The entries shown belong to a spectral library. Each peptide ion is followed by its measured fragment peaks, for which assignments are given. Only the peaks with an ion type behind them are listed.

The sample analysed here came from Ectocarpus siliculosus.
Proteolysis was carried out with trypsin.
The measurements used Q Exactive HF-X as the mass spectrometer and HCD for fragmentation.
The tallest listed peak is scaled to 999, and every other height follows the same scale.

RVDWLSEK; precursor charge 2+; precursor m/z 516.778
- 72.082 | 999 "Imm-V"
- 129.103 | 564 "y1-H2O"
- 147.113 | 501 "y1"
- 130.087 | 271 "y1-NH3"
- 84.082 | 248 "Imm-K-NH3"
- 86.097 | 210 "Imm-L/I"
- 371.203 | 89 "b3"
- 258.145 | 86 "y2-H2O"
- 102.056 | 78 "Imm-E"
- 886.445 | 73 "b7"
- 757.400 | 71 "b6"
- 557.285 | 69 "b4"
- 363.190 | 69 "y3"
- 670.369 | 59 "b5"
- 739.393 | 46 "b6-H2O"
- 276.157 | 45 "y2"
Estimated confidence: 99%

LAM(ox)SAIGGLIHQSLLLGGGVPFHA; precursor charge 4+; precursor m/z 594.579
- 471.235 | 999 "y4"
- 741.369 | 563 "y8"
- 227.114 | 507 "y2"
- 684.347 | 207 "y7"
- 490.232 | 187 "b5"
- 648.345 | 179 "b13++"
- 382.186 | 174 "int PFH"
- 639.334 | 172 "b13-H2O++"
- 236.121 | 128 "y4++"
- 627.322 | 105 "y6"
- 603.313 | 103 "b6"
- 695.876 | 91 "b14-H2O++"
- 185.128 | 87 "b2"
- 854.441 | 87 "y9"
- 704.877 | 84 "b14++"
- 374.180 | 78 "y3"
- 332.163 | 77 "b3"
- 271.139 | 75 "int GGGV"
- 306.114 | 71 "int AM(ox)S"
- 462.237 | 68 "a5"
- 419.192 | 55 "b4"
- 1295.654 | 54 "b13"
- 254.151 | 54 "int GVP"
- 172.071 | 53 "int GGG"
Estimated confidence: 99%

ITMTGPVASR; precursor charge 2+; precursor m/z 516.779
- 86.097 | 999 "Imm-L/I"
- 72.082 | 435 "Imm-V"
- 687.379 | 334 "y7"
- 818.418 | 318 "y8"
- 187.144 | 315 "a2"
- 215.139 | 262 "b2"
- 175.119 | 262 "y1"
- 586.331 | 259 "y6"
- 104.053 | 215 "Imm-M"
- 197.128 | 170 "b2-H2O"
- 529.306 | 160 "y5"
- 919.469 | 110 "y9"
- 333.186 | 62 "y3"
- 74.061 | 53 "Imm-T"
- 328.170 | 49 "b3-H2O"
- 400.709 | 46 "y8-H2O++"
Estimated confidence: 99%